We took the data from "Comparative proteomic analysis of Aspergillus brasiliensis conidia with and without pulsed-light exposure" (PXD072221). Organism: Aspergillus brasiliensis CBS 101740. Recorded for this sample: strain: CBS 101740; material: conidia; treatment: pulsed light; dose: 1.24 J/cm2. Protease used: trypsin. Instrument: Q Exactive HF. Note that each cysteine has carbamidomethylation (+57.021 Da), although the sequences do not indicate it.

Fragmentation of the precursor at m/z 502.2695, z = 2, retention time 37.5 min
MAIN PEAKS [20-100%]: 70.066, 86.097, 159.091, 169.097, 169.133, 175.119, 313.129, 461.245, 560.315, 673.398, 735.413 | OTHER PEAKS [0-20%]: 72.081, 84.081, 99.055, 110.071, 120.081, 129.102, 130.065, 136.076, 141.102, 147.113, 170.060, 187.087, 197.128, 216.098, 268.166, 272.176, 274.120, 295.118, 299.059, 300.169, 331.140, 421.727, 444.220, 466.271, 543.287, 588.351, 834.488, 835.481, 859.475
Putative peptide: GSWLVNTAR
Certainty: 99%
Elemental formula: C44H70N14O13 | Mass error: -0.2 ppm | Intensity explained: 59% | Organism: Aspergillus brasiliensis | Neutral mass: 1002.524 Da | Stretches of unproven order: G1-S2, N6-A8
Peak annotations:
y1 +R 175.119
y4 +NTA 461.245
y5 +V 560.315
y6 +L 673.398
y7 +W 859.475
b3 +GSW 331.140
b4 +L 444.220
b5 +V 543.287
y7-NH3++ 421.727
b3-H2O 313.129
internal-NT 216.098
internal-WL-CO 272.176
internal-SW 274.120
internal-WL 300.169
Imm-V 72.081
Imm-L/I 86.097
Imm-W 159.091